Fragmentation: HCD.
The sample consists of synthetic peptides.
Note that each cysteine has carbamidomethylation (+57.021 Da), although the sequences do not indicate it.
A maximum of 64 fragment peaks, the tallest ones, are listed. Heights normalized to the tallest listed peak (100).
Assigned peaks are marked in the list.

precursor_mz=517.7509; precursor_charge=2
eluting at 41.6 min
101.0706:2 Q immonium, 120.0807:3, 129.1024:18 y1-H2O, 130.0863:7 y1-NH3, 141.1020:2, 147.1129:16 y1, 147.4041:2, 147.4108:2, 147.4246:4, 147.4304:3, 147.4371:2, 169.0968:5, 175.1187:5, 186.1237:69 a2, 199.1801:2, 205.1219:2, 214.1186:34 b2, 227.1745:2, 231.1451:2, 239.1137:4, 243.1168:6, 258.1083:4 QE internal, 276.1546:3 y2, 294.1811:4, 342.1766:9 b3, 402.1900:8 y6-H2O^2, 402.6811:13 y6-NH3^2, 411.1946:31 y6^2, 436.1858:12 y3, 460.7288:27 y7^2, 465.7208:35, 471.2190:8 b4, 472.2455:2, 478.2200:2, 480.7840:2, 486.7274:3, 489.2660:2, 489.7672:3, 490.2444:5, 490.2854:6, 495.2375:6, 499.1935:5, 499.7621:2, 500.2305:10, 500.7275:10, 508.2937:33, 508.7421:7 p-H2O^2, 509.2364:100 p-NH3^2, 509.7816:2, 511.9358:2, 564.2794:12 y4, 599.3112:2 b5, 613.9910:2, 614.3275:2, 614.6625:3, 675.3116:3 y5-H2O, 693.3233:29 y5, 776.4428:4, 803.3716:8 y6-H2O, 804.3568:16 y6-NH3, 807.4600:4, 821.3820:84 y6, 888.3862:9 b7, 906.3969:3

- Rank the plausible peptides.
  1) NVQEKCEK - very strong

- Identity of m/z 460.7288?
  Ion y7^2 is the peak at m/z 460.7288: the last 7 residues (VQEKCEK), charge 2+.